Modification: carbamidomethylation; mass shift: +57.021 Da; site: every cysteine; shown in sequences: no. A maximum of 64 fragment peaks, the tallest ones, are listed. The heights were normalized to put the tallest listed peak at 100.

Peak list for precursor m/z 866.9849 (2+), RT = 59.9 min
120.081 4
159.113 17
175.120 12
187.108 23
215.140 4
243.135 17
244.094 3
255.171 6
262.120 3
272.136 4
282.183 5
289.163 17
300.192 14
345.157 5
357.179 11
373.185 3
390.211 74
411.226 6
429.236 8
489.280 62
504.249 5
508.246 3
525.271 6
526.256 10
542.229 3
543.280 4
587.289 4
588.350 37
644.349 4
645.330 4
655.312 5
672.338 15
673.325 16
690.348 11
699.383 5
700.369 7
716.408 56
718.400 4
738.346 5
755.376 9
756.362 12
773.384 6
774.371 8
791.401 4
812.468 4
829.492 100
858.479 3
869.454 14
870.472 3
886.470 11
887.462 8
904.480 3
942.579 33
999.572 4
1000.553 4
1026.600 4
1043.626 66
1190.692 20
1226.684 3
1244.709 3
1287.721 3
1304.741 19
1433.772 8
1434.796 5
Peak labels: 829.49 is y7; 390.21 is y3; 1043.63 is y9; 489.28 is y4; 716.41 is y6; 588.35 is y5; 942.58 is y8; 187.11 is b2; 1190.69 is y10; 1304.74 is y11; 159.11 is a2; 289.16 is y2; 243.14 is int. LE; 673.33 is b6-NH3; 672.34 is b6-H2O; 300.19 is b3; 175.12 is y1; 357.18 is int. LEN; 690.35 is b6; 886.47 is b8-H2O; 526.26 is b5-NH3; 429.24 is b4; 774.37 is b7-NH3; 887.46 is b8-NH3; 1433.77 is y12; 411.23 is b4-H2O; 773.38 is b7-H2O; 525.27 is b5-H2O; 699.38 is y6-NH3; 504.25 is int. LENF; 282.18 is b3-H2O; 791.40 is b7; 272.14 is y2-NH3; 215.14 is int. TI; 120.08 is Imm-F; 1026.60 is y9-NH3; 812.47 is y7-NH3; 543.28 is b5; 373.19 is y3-NH3; 1287.72 is y11-NH3; 858.48 is p-NH3++; 262.12 is int. NF; 904.48 is b8; 244.09 is int. EN; 1226.68 is b11-H2O
Sequences that fit:
1. SVLENFTILQVVTNR	99%
PTMs: none | Molecular formula: C77H129N21O24 | Theoretical neutral mass: 1731.9519 Da | Precursor error: +1.9 ppm | Share of listed intensity explained: 88% | Bond coverage: 13 of 14 | Precursor neutral mass: 1731.955 Da | Residues whose order the peaks leave open: S1-V2

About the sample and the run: The biological material was derived from Homo sapiens. Ion dissociation was performed by HCD.